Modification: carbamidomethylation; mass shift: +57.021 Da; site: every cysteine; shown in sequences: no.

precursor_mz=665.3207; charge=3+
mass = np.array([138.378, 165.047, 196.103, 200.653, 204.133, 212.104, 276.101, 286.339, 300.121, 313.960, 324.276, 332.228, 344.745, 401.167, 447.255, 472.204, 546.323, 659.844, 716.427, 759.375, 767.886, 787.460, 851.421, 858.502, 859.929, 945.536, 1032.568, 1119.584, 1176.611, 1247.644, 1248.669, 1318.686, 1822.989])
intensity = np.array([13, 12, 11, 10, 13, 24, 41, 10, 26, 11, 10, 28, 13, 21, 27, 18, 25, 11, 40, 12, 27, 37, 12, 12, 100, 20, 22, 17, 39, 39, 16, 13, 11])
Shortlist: {"GAM(+15.99)PSDTAAGSSSAAGLVDKGK": "99%"}
Calculated monoisotopic mass: 1992.9422 Da
Mass error: -1.0 ppm
Cleavages seen: 15 of 21
From protein: DUF6987 domain-containing protein (ASPBRDRAFT_130294, A0A1L9UDQ2)
Species: Aspergillus brasiliensis
Peak annotations: 859.929 [y19^2], 276.101 [b3], 716.427 [y7], 1247.644 [y14], 1176.611 [y13], 787.460 [y8], 332.228 [y3], 447.255 [y4], 767.886 [y17^2], 546.323 [y5], 212.104 [b3-CH4SO], 1032.568 [y11], 401.167 [PSDT internal], 945.536 [y10], 472.204 [PSDTA internal], 1119.584 [y12], 204.133 [y2], 1318.686 [y15], 858.502 [y9], 851.421 [y19-NH3^2], 759.375 [y17-NH3^2], 659.844 [y15^2]

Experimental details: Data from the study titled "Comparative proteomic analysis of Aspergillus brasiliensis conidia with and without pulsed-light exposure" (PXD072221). The sample was sourced from Aspergillus brasiliensis CBS 101740. Proteins were subjected to digestion with trypsin. These spectra were measured on Q Exactive HF.